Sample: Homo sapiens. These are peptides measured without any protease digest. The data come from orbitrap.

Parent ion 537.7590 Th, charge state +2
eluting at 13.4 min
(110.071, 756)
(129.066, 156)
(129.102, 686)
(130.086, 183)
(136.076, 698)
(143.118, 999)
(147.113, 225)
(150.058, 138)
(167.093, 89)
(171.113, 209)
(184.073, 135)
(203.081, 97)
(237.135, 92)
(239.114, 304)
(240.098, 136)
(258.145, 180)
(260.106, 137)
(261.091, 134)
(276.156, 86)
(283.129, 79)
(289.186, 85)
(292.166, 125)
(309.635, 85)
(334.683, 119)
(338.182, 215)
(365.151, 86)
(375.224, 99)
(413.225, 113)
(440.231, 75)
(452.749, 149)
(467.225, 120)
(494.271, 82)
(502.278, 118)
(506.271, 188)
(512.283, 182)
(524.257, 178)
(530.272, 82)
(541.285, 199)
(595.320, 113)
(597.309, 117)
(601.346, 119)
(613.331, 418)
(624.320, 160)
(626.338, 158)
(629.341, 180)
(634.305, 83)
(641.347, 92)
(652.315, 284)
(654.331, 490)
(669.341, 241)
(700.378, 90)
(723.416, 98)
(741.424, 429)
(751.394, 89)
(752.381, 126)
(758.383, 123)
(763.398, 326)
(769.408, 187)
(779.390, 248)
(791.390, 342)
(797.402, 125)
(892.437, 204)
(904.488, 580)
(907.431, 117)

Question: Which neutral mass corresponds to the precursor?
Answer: Using (m/z − 1.00728) × 2, the mass is 1073.503 Da.

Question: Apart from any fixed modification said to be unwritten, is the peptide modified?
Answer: None to report.

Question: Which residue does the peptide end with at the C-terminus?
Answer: Methionine [M].

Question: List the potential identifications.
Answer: QQRQQQQM (prob. 0.99)

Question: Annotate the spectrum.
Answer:
| m/z | ion |
|---|---|
| 150.058 | y1 |
| 239.114 | b2-H2O |
| 240.098 | b2-NH3 |
| 260.106 | y2-H2O |
| 261.091 | y2-NH3 |
| 413.225 | b3 |
| 524.257 | b4-NH3 |
| 541.285 | b4 |
| 641.347 | a5 |
| 652.315 | b5-NH3 |
| 669.341 | b5 |
| 769.408 | a6 |
| 779.390 | b6-H2O |
| 797.402 | b6 |
Likely interfering peptide: AVYKTHVEK, charge 2, m/z 537.80; its peaks: y1 147.113, b2 171.113, y2 276.156, y3 375.224, y4 512.283, y5 613.331, b6 700.378, y6 741.424, y7 904.488